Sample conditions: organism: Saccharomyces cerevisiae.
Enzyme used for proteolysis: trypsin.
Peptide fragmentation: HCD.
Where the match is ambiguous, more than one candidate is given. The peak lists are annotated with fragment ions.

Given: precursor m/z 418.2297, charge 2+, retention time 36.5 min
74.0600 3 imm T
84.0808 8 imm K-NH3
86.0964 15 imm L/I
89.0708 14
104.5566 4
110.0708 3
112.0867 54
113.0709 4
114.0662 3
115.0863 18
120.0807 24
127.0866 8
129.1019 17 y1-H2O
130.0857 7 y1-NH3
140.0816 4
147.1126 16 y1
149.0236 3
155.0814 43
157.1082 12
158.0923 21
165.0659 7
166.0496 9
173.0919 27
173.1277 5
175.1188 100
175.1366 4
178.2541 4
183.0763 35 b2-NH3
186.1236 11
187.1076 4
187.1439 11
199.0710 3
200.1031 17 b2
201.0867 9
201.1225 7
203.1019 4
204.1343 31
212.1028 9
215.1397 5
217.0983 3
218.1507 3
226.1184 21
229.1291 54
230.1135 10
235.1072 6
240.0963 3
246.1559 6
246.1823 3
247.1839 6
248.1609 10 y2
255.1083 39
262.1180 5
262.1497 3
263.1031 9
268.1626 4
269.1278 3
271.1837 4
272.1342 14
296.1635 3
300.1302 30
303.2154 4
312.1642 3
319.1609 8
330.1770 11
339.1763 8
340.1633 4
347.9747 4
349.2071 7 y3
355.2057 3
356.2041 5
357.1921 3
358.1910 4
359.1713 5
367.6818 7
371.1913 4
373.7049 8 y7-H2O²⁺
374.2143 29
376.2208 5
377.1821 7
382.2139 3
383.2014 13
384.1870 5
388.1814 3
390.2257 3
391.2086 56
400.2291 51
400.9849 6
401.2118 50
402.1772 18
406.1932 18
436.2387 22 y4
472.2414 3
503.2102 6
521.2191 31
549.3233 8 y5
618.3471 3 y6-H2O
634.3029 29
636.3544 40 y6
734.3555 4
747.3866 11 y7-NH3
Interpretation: AQSISTTK
Confidence: high
PTMs: none | Theoretical neutral mass: 834.4447 Da | Share of listed intensity explained: 17% | Bond coverage: 6 of 7 | Residues the ladder does not order: A1-Q2